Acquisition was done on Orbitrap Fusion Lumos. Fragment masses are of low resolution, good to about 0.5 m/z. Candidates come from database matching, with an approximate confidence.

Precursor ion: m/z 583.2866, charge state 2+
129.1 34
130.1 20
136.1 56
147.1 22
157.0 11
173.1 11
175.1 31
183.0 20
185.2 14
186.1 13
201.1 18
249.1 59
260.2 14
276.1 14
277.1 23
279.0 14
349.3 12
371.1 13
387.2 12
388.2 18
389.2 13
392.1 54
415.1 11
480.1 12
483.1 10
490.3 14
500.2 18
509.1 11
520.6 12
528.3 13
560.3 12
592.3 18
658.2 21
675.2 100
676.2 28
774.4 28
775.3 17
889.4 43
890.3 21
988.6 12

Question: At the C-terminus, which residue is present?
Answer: That is lysine (K).

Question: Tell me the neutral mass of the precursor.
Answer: 1164.559 Da, which is the difference m/z − 1.00728 multiplied by 2.

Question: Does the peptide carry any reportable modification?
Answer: Yes. To be listed: phosphorylation on T2.

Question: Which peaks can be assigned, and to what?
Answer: 147.1 = y1 +K; 675.2 = y6; 129.1 = y1-H2O; 260.2 = y2-H2O; 277.1 = b2-H2O; 490.3 = b5-H3PO4; 392.1 = y3 or b3; 774.4 = y7 or b7; 676.2 = y6 iso1

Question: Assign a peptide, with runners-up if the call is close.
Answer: LT(+79.97)PVPSVNMK (prob. 0.99)

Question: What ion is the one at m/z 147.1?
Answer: m/z 147.1 = y1; the last residue (K), charge 1+.

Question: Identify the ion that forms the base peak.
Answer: The ion y6 accounts for m/z 675.2: the last 6 residues (PSVNMK), charge 1+.

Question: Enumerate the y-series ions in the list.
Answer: y1 and y6.